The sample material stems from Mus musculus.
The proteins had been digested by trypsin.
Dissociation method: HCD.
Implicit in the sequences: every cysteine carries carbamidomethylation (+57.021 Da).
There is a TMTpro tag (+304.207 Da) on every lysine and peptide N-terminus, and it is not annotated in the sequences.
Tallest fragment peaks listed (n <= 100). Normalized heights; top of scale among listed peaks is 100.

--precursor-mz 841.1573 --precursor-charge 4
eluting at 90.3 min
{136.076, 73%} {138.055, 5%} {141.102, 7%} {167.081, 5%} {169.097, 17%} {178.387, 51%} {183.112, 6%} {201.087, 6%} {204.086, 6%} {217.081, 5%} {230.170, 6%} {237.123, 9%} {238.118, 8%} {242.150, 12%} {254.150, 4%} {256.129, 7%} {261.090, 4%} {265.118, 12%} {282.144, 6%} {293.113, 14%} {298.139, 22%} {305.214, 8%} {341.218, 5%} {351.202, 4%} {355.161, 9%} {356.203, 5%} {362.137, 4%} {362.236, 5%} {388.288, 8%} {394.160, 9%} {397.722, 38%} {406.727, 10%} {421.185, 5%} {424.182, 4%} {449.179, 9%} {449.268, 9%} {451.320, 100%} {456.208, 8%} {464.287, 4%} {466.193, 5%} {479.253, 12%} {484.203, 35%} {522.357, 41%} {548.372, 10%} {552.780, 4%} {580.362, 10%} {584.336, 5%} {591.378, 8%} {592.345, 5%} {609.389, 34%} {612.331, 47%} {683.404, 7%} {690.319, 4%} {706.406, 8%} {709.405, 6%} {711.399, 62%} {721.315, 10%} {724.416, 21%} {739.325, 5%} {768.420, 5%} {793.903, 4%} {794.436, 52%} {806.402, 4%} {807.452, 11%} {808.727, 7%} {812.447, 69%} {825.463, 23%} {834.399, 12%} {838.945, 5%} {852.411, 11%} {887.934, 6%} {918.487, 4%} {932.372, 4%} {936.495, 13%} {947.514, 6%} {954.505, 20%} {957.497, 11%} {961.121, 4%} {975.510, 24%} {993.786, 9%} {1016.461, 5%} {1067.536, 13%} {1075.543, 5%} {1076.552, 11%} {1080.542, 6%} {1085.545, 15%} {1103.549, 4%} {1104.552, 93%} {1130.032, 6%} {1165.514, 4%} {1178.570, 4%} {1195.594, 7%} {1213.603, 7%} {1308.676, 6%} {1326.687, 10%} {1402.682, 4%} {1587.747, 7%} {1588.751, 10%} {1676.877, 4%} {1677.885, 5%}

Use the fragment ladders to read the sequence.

From precursor m/z 841.1573 and charge 4+, the neutral mass comes to 3360.600 Da.

Series: y; read from: C-terminus; start: water plus a proton (19.018):
y1 451.320: +432.302 = K(+304.21)
y2 522.357: +71.037 = A
y3 609.389: +87.032 = S
y4 724.416: +115.027 = D
y5 825.463: +101.047 = T
y6 954.505: +129.042 = E
y7 1085.545: +131.040 = M
y8 1213.603: +128.058 = Q
y9 1326.687: +113.084 = L/I
The last y ion falls 2034.92 short of MH+, which corresponds to an open gap

b series, N-terminal end first, starting from the mass of a proton (1.007):
b1 362.236: +361.229 = G with the terminal +304.21
b2 449.268: +87.032 = S
b3 612.331: +163.063 = Y
b4 711.399: +99.068 = V
b5 812.447: +101.048 = T
b6 975.510: +163.063 = Y
b7 1104.552: +129.042 = E
b ion 1587.747: +483.195 = an open gap

Joining the ladders at b 1587.747 and y 1326.687: 448.18 = an open gap

What the steps support is GSYVTYE[483.195][448.18]LQMETDSAK; they leave the rest open. I and L are not distinguished.

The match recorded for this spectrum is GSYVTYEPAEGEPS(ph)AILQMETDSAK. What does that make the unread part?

PAEGE accounts for the 483.195 gap (calc. 483.197).
PS(ph)AI accounts for the 448.18 gap (calc. 448.172).
Peptide mass: 3360.597 Da (calculated).

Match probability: 0.99
Fragment matches: y1 = 451.320 | b7 = 1104.552 | imm Y = 136.076 | b5 = 812.447 | b4 = 711.399 | b5-H2O = 794.436 | b3 = 612.331 | y2 = 522.357 | int PAEGE = 484.203 | y3 = 609.389 | b6 = 975.510 | y5 = 825.463 | int EPA = 298.139 | y4 = 724.416 | y6 = 954.505 | int PA = 169.097 | y7 = 1085.545 | int YE = 293.113 | y6-H2O = 936.495 | y7-H2O = 1067.536 | int TY = 265.118 | int LQ = 242.150 | b6-H2O = 957.497 | a7 = 1076.552 | y5-H2O = 807.452 | y9 = 1326.687 | b12 isotope = 1588.751 | int TY-CO = 237.123 | b2 = 449.268 | int PS(ph)AI = 449.179 | int TYE = 394.160 | int PAEG = 355.161 | whole tag = 305.214 | y4-H2O = 706.406 | y3-H2O = 591.378 | y8 = 1213.603 | a4 = 683.404 | int PA-CO = 141.102 | b12 = 1587.747 | y8-H2O = 1195.594 | y9-H2O = 1308.676 | int AE = 201.087 | y18-H3PO4++ = 1080.542 | y13++ = 887.934 | a6 = 947.514 | y13-H3PO4++ = 838.945 | a3 = 584.336 | y13-H3PO4 isotope = 1677.885 | b1 = 362.236 | int TD = 217.081 | int ME = 261.090 | int MET = 362.137 | int PS(ph)AILQ = 690.319 | y13-H3PO4 = 1676.877